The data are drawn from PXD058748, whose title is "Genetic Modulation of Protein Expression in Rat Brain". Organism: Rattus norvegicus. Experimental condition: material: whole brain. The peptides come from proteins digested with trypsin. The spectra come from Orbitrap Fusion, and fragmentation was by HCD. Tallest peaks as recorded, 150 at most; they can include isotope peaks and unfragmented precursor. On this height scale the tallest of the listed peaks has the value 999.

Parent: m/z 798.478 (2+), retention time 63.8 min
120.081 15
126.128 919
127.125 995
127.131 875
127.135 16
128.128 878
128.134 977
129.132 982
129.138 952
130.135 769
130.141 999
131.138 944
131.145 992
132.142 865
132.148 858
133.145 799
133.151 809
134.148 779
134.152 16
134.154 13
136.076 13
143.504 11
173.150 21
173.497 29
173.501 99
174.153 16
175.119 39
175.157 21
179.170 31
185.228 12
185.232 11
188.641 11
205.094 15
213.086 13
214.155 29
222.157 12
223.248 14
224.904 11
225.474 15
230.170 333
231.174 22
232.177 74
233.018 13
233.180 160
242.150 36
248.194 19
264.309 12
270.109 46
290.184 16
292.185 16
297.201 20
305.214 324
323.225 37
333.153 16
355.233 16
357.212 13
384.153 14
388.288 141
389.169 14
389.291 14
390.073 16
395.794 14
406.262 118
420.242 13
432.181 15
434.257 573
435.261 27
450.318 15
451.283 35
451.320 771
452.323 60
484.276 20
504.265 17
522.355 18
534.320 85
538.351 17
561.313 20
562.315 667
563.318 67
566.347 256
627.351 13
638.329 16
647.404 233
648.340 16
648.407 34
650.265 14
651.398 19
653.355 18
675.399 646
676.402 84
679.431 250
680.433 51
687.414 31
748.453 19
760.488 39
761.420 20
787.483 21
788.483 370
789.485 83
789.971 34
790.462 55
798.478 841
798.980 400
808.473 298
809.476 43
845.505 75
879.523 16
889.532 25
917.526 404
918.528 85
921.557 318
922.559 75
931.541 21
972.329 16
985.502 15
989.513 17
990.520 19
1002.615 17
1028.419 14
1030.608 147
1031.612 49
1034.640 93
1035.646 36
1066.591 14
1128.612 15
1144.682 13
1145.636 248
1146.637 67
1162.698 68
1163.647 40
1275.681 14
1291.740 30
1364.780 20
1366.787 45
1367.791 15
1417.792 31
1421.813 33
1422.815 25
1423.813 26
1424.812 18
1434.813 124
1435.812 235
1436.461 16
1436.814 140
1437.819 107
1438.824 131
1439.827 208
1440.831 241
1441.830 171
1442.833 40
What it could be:
#1 (tmtpro)-EQIIELDK(tmtpro) (0.99)
PTMs: a TMTpro tag on the N-terminus and a TMTpro tag on K8
Chemical formula: C59[13C]14H124N12[15N]4O22
Calculated monoisotopic mass: 1594.9427 Da
Matched intensity: 86%
Bond coverage: 7 of 7
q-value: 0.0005
Measured neutral mass: 1594.941 Da
Residues the ladder does not order: none
Explained peaks:
126.128	tag reporter
127.125	tag reporter
127.131	tag reporter
127.135	tag reporter
128.128	tag reporter
128.134	tag reporter
129.132	tag reporter
129.138	tag reporter
130.135	tag reporter
130.141	tag reporter
131.138	tag reporter
131.145	tag reporter
132.142	tag reporter
132.148	tag reporter
133.145	tag reporter
133.151	tag reporter
134.148	tag reporter
134.152	tag reporter
134.154	tag reporter
214.155	int(QI-28)
242.150	int(QI)
305.214	intact tag
355.233	int(QII)
406.262	a1
434.257	b1
435.261	b1 13C
451.320	y1
452.323	y1 13C
484.276	int(QIIE)
534.320	a2
562.315	b2
563.318	b2 13C
566.347	y2
647.404	a3
648.407	a3 13C
675.399	b3
676.402	b3 13C
679.431	y3
680.433	y3 13C
760.488	a4
788.483	b4
789.485	b4 13C
789.971	parent-17(2+)
790.462	y4-18
798.478	parent(2+)
798.980	parent(2+) 13C
808.473	y4
809.476	y4 13C
889.532	a5
917.526	b5
918.528	b5 13C
921.557	y5
922.559	y5 13C
1002.615	a6
1030.608	b6
1031.612	b6 13C
1034.640	y6
1035.646	y6 13C
1128.612	b7-17
1144.682	y7-18
1145.636	b7
1146.637	b7 13C
1162.698	y7